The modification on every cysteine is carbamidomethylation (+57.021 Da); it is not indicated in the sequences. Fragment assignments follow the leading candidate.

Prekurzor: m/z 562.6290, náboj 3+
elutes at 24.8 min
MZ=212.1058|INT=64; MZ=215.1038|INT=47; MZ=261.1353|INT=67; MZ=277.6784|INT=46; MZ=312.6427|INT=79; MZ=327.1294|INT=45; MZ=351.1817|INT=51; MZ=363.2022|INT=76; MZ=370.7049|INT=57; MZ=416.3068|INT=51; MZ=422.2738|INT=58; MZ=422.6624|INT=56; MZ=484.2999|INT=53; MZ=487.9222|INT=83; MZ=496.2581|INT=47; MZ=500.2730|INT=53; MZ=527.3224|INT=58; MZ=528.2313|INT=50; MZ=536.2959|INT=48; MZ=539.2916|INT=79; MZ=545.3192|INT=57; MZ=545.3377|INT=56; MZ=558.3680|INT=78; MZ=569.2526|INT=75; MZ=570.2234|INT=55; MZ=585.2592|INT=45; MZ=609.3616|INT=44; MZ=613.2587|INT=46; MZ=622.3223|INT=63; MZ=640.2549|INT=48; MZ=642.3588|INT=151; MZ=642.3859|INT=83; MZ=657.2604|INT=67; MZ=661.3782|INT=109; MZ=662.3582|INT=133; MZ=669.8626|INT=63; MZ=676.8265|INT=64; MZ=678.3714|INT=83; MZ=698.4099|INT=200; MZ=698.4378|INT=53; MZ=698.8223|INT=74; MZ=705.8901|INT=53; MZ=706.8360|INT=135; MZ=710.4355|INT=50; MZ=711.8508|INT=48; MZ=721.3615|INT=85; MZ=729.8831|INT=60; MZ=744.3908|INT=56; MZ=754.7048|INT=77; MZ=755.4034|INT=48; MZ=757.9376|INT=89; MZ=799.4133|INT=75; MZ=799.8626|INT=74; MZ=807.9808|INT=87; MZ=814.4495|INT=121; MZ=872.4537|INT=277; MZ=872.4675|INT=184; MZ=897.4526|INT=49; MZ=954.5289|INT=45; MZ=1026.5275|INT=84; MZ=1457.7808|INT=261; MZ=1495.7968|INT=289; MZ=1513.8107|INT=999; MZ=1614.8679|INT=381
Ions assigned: y3 at 416.31; y4 at 545.34; y7 at 872.45; y11^2+ at 678.37; y13 at 1513.81; y14 at 1614.87; b8 at 814.45; b10 at 1026.53; y5-18 at 642.36; y11-17^2+ at 669.86; y13-18 at 1495.80; y14-17^2+ at 799.41; b3-18 at 212.11; internal VD at 215.10; internal PDDEK at 585.26
Proposed sequence: ATGTLRVDPDDEKLR 90%
Formula: C70H120N22O26 | Calculated monoisotopic mass: 1684.8744 Da | Precursor mass error: -5.5 ppm | Matched intensity: 43% | Backbone bonds with an ion: 7 of 14 | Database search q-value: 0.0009 | Measured neutral mass: 1684.865 Da | Order not fixed by the main ion series: G3-T4, L5-D8, P9-D10, K13-R15

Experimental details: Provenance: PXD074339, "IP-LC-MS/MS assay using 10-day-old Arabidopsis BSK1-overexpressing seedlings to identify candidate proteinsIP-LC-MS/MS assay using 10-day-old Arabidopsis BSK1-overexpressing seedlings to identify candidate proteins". The sample analysed here came from Arabidopsis thaliana. Conditions of this sample: material: seedlings; time: 10 days; extract: anti-GFP immunoprecipitation. Proteolysis was carried out with trypsin. Fragmentation by CID; spectra measured on timsTOF Pro.